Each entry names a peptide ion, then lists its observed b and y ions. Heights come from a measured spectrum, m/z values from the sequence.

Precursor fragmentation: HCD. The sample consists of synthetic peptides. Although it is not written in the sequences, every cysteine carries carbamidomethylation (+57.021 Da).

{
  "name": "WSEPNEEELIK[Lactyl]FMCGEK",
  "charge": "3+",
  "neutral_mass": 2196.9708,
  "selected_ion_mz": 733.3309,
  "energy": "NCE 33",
  "data": {"147.113": [999, "y1"], "276.155": [181, "y2"], "333.177": [644, "y3"], "743.299": [263, "b6"], "872.342": [398, "b7"], "1001.385": [952, "b8"], "1114.469": [446, "b9"], "1227.553": [309, "b10"]}
}

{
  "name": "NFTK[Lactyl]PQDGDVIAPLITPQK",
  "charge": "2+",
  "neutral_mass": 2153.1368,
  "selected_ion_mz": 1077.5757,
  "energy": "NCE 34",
  "data": {"147.113": [80, "y1"], "262.119": [657, "b2"], "275.171": [72, "y2"], "363.166": [176, "b3"], "372.224": [999, "y3"], "473.272": [470, "y4"], "586.356": [118, "y5"], "699.440": [19, "y6"], "796.493": [677, "y7"], "867.530": [443, "y8"], "980.614": [157, "y9"], "1079.682": [98, "y10"], "1251.731": [98, "y12"], "1366.758": [109, "y13"], "1591.869": [371, "y15"]}
}

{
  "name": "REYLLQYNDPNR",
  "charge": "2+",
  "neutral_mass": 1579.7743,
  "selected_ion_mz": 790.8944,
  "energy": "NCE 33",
  "data": {"175.119": [174, "y1"], "286.151": [20, "b2"], "289.162": [15, "y2"], "386.215": [999, "y3"], "675.382": [27, "b5"], "803.441": [38, "b6"], "1019.490": [31, "y8"], "1080.547": [18, "b8"], "1132.575": [25, "y9"], "1195.574": [789, "b9"], "1406.670": [37, "b11"], "1424.680": [31, "y11"]}
}

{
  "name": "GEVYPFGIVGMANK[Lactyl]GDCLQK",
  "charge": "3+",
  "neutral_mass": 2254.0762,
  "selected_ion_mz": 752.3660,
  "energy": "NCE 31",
  "data": {"138.089": [31, "y2^2"], "147.113": [368, "y1"], "187.071": [502, "b2"], "274.647": [87, "y4^2"], "275.171": [111, "y2"], "286.140": [999, "b3"], "548.286": [23, "y4"], "693.324": [8, "b6"], "720.334": [94, "y6"], "750.346": [7, "b7"], "863.430": [128, "b8"], "920.451": [128, "y7"], "962.498": [80, "b9"], "985.479": [27, "y17^2"], "1019.520": [18, "b10"], "1034.494": [31, "y8"], "1150.560": [74, "b11"], "1293.593": [55, "y11"], "1335.640": [34, "b13"], "1392.661": [34, "y12"], "1562.766": [52, "y14"]}
}

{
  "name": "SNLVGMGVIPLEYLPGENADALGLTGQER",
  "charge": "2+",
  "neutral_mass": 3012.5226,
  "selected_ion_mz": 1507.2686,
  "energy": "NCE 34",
  "data": {"175.119": [285, "y1"], "202.082": [257, "b2"], "315.166": [781, "b3"], "659.318": [245, "b7"], "760.395": [423, "y7"], "944.516": [911, "y9"], "1527.740": [999, "y15"], "1640.824": [271, "y16"]}
}

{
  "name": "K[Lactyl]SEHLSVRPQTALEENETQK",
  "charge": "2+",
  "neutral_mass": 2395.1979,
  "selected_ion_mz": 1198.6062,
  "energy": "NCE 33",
  "data": {"147.113": [195, "y1"], "275.171": [232, "y2"], "288.155": [243, "b2"], "376.219": [785, "y3"], "417.198": [211, "b3"], "505.262": [469, "y4"], "554.257": [999, "b4"], "619.305": [562, "y5"], "667.341": [703, "b5"], "668.354": [243, "b11^2"], "748.347": [417, "y6"], "754.373": [282, "b6"], "760.415": [297, "b13^2"], "824.936": [488, "b14^2"], "853.441": [377, "b7"], "877.390": [396, "y7"], "889.458": [390, "b15^2"], "946.479": [775, "b16^2"], "990.511": [597, "y17^2"], "1009.543": [889, "b8"], "1011.000": [592, "b17^2"], "1061.511": [493, "y9"], "1061.524": [493, "b18^2"], "1125.553": [403, "b19^2"], "1234.654": [218, "b10"], "1387.670": [239, "y12"], "1406.739": [392, "b12"], "1519.823": [467, "b13"], "1648.865": [546, "b14"], "1729.871": [448, "y15"], "1777.908": [338, "b15"]}
}

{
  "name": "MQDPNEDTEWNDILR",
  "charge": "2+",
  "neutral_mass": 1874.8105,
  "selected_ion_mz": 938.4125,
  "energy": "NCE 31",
  "data": {"175.119": [929, "y1"], "260.106": [12, "b2"], "288.203": [846, "y2"], "401.287": [502, "y3"], "472.186": [2, "b4"], "516.314": [367, "y4"], "630.357": [460, "y5"], "645.802": [25, "y10^2"], "715.272": [345, "b6"], "751.350": [31, "y12^2"], "808.863": [25, "y13^2"], "816.436": [763, "y6"], "830.299": [27, "b7"], "945.479": [463, "y7"], "1046.526": [810, "y8"], "1161.553": [999, "y9"], "1290.596": [35, "y10"]}
}

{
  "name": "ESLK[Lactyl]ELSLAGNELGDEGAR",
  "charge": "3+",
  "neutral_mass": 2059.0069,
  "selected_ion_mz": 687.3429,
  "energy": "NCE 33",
  "data": {"175.119": [220, "y1"], "217.082": [26, "b2"], "303.178": [170, "y3"], "330.166": [142, "b3"], "359.180": [15, "y7^2"], "432.220": [525, "y4"], "530.282": [107, "b4"], "547.247": [268, "y5"], "601.294": [16, "y12^2"], "604.269": [999, "y6"], "659.325": [69, "b5"], "717.353": [574, "y7"], "772.409": [51, "b6"], "846.395": [135, "y8"], "859.441": [67, "b7"], "960.438": [124, "y9"], "972.525": [27, "b8"], "1017.460": [360, "y10"], "1088.497": [182, "y11"]}
}

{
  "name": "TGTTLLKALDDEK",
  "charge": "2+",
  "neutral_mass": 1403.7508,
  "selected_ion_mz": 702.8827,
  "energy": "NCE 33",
  "data": {"147.113": [768, "y1"], "159.076": [6, "b2"], "276.155": [5, "y2"], "391.182": [166, "y3"], "474.256": [7, "b5"], "507.795": [13, "b10^2"], "565.309": [19, "b11^2"], "629.830": [51, "b12^2"], "786.472": [39, "b8"], "899.556": [77, "b9"], "1014.583": [263, "b10"], "1129.610": [78, "b11"], "1258.652": [999, "b12"]}
}

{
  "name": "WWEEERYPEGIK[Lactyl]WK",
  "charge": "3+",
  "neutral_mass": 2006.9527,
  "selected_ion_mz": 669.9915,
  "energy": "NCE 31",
  "data": {"147.113": [681, "y1"], "333.192": [508, "y2"], "352.211": [6, "y5^2"], "373.166": [142, "b2"], "465.258": [107, "y7^2"], "533.308": [256, "y3"], "588.759": [11, "b8^2"], "624.840": [111, "y9^2"], "689.362": [251, "y10^2"], "703.414": [268, "y5"], "738.333": [17, "b11^2"], "753.883": [193, "y11^2"], "818.404": [999, "y12^2"], "838.391": [26, "b12^2"], "911.444": [508, "y13^2"], "929.509": [194, "y7"], "931.431": [226, "b13^2"], "1092.572": [29, "y8"], "1176.511": [12, "b8"], "1248.674": [47, "y9"], "1475.659": [25, "b11"], "1635.801": [12, "y12"], "1675.775": [8, "b12"]}
}

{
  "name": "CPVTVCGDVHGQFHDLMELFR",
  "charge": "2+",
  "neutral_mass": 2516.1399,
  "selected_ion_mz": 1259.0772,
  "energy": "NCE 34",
  "data": {"175.119": [910, "y1"], "357.159": [999, "b3"], "458.207": [349, "b4"], "808.439": [604, "y6"], "889.354": [370, "b8"], "923.466": [412, "y7"], "980.943": [223, "y16^2"], "1060.524": [379, "y8"], "1125.482": [312, "b10"], "1130.536": [350, "y19^2"], "1392.673": [269, "y11"]}
}

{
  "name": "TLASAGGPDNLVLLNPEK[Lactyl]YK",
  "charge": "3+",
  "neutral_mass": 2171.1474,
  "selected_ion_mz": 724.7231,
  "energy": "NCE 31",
  "data": {"147.113": [352, "y1"], "215.139": [999, "b2"], "286.176": [67, "b3"], "310.176": [115, "y2"], "373.208": [38, "b4"], "510.292": [259, "y3"], "558.288": [70, "b7"], "736.388": [910, "y5"], "770.368": [54, "b9"], "850.430": [621, "y6"], "884.411": [471, "b10"], "963.515": [464, "y7"], "997.495": [127, "b11"], "1076.599": [576, "y8"], "1096.563": [67, "b12"], "1175.667": [54, "y9"]}
}

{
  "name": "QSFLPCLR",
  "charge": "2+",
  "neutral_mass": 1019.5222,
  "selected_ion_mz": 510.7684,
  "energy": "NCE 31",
  "data": {"175.119": [146, "y1"], "216.098": [123, "b2"], "273.147": [136, "y4^2"], "288.203": [43, "y2"], "329.689": [15, "y5^2"], "363.166": [46, "b3"], "403.223": [8, "y6^2"], "448.234": [56, "y3"], "545.286": [999, "y4"], "658.370": [134, "y5"], "805.439": [249, "y6"], "892.471": [50, "y7"]}
}

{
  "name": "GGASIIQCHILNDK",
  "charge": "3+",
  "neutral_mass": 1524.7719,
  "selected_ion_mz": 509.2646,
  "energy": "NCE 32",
  "data": {"115.050": [365, "b2"], "147.113": [999, "y1"], "186.087": [488, "b3"], "262.140": [263, "y2"], "370.208": [91, "y6^2"], "376.183": [359, "y3"], "386.203": [31, "b5"], "450.224": [212, "y7^2"], "462.721": [67, "b9^2"], "489.267": [592, "y4"], "514.253": [148, "y8^2"], "570.795": [897, "y9^2"], "602.351": [345, "y5"], "627.337": [242, "y10^2"], "670.853": [500, "y11^2"], "690.340": [12, "b13^2"], "739.410": [265, "y6"], "899.440": [281, "y7"], "924.436": [26, "b9"], "1027.499": [140, "y8"], "1140.583": [23, "y9"]}
}